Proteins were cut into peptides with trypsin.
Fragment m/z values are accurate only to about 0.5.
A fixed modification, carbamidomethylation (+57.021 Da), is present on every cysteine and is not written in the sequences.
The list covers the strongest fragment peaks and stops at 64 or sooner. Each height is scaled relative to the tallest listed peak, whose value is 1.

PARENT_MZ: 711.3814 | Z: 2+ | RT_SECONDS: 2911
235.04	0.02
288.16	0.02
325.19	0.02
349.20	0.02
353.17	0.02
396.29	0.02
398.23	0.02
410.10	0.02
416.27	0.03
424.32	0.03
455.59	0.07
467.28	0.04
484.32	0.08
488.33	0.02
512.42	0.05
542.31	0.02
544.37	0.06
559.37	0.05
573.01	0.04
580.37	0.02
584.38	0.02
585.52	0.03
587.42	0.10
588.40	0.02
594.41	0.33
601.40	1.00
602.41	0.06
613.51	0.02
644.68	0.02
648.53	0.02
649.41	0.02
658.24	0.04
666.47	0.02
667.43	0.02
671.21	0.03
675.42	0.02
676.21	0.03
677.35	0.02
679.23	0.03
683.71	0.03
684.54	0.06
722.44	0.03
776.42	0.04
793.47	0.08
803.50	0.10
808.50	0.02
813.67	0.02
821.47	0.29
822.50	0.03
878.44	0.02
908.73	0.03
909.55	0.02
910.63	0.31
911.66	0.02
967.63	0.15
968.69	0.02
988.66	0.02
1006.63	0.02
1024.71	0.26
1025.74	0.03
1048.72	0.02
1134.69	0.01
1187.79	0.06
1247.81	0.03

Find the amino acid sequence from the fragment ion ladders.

The neutral mass is 1420.748 Da for the 2+ precursor at m/z 711.3814.

Reading the y ions from the C-terminus, with water plus a proton (19.018) as the start:
y2 288.16: +269.14 = a gap consistent with L/I + R
y3 416.27: +128.11 = K/Q
y4 544.37: +128.10 = K/Q
y5 601.40: +57.03 = G
y7 813.67: +212.27 = a gap consistent with D + P, or L/I + V
y8 910.63: +96.96 = P
y9 967.63: +57.00 = G
y10 1024.71: +57.08 = G
y11 1187.79: +163.08 = Y
MH+ - last y ion: 233.97 = a gap consistent with A + Y, or F + S, or H + P, or M(+15.99) + S

b ladder as read from the N-terminus, with a proton (1.007) as the base:
b(n) 512.42: +511.41 = residues not identified by this step
b(n) 722.44: +210.02 = a gap consistent with L/I + P
b(n) 821.47: +99.03 = V
b(n) 878.44: +56.97 = G
b(n) 1006.63: +128.19 = K/Q
b(n) 1247.81: +241.18 = a gap consistent with K/Q + L/I
Last b ion to whole peptide (MH+, less water): 155.93 = R

Between the cleavages of b 722.44 and y 813.67, by the precursor mass: 113.35 = L/I
Between the cleavages of b 1247.81 and y 288.16, by the precursor mass: 113.21 = L/I

What the steps support is <233.97>YGGPLVG(K/Q)(K/Q)LR; they leave the rest open. Leu and Ile weigh the same, so both are written L.

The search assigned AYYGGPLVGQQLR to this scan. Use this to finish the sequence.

Gap 233.97 -> AY (234.100)
The peptide's calculated mass is 1420.746 Da.

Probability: 99%
Fragment matches: [(288.16, "y2"), (416.27, "y3"), (484.32, "a5 or y9++"), (512.42, "b5"), (544.37, "y4"), (584.38, "y5-NH3"), (594.41, "y11++"), (601.40, "y5"), (602.41, "y5 iso1"), (722.44, "b7"), (793.47, "a8"), (803.50, "b8-H2O"), (813.67, "y7"), (821.47, "b8"), (822.50, "b8 iso1"), (878.44, "b9"), (910.63, "y8"), (911.66, "y8 iso1"), (967.63, "y9"), (968.69, "y9 iso1"), (1006.63, "b10"), (1024.71, "y10"), (1025.74, "y10 iso1"), (1187.79, "y11"), (1247.81, "b12")]